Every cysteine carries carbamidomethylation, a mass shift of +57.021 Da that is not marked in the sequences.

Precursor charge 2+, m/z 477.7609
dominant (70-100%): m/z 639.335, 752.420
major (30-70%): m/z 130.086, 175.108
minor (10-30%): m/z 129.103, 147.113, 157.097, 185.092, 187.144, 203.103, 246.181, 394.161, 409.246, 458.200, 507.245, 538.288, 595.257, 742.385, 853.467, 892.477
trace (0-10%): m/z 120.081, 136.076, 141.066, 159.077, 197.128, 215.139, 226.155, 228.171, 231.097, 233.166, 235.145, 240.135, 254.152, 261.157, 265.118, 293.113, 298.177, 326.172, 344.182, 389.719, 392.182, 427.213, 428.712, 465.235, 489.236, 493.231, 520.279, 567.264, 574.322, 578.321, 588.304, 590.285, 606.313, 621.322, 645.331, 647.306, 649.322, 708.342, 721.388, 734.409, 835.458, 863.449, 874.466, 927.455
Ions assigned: 147.113 y1+, 246.181 y2+, 409.246 y3+, 538.288 y4+, 639.335 y5+, 752.420 y6+, 853.467 y7+, 203.103 b2+, 129.103 y1-H2O+, 130.086 y1-NH3+, 228.171 y2-H2O+, 520.279 y4-H2O+, 621.322 y5-H2O+, 734.409 y6-H2O+, 835.458 y7-H2O+, 185.092 b2-H2O+, 298.177 b3-H2O+, 175.108 a2+, 187.144 internal-TL-CO, 197.128 internal-TL-H2O, 215.139 internal-TL, 231.097 internal-TE, 265.118 internal-EY-CO, 293.113 internal-EY, 326.172 internal-LTE-H2O, 344.182 internal-LTE, 392.182 internal-EYV, 394.161 internal-TEY, 493.231 internal-TEYV, 507.245 internal-LTEY, 136.076 imm Y
Possible sequences:
  TTLTEYVK (0.99)
Modifications: none | Calculated monoisotopic mass: 953.5070 Da | Bond coverage: 7 of 7 | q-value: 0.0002 | Observed mass: 953.507 Da | Order taken from the database: none

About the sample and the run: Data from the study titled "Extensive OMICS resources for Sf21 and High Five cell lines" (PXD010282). Species in the dataset: Spodoptera frugiperda and Trichoplusia ni. Experimental condition: strain: High Five; material: cells; extract: tryptic peptides, high pH reversed-phase prefractionated; method: MaxQuant Andromeda peak list, HCD FTMS. Enzymatic digestion was performed using trypsin. Note that fragments of known charge are reported as if singly charged.